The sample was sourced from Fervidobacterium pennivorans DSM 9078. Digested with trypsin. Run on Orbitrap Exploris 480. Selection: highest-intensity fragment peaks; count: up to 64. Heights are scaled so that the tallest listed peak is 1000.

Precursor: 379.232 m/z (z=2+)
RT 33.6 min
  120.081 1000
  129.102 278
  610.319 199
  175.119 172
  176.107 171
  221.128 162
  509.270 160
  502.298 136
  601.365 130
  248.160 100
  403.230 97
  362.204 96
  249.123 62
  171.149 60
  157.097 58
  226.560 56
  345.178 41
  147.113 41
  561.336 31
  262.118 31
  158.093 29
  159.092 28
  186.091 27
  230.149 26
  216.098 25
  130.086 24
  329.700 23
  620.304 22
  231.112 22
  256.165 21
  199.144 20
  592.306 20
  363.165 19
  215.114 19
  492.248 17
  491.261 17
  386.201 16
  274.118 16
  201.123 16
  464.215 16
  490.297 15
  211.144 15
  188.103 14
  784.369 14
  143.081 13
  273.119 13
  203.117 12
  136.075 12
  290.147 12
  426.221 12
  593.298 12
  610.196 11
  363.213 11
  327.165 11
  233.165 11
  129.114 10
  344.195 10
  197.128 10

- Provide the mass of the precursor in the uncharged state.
  Take the m/z, subtract 1.00728, multiply what remains by 2, and you get 756.449 Da.

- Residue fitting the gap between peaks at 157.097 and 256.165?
  The observed gap, 99.068, agrees with the residue mass of valine (V), 99.068.

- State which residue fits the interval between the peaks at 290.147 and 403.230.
  The step is 113.083; leucine or isoleucine (L/I) has residue mass 113.084 and matches it.

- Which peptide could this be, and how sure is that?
  GVVVLDR
Match confidence: confident, 99%
Other candidates: none in contention

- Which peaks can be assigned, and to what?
  129.10: a2; 129.11: immonium R; 157.10: b2; 158.09: y1-NH3; 175.12: y1; 256.17: b3; 273.12: y2-NH3; 290.15: y2; 386.20: y3-NH3; 403.23: y3; 502.30: y4; 601.37: y5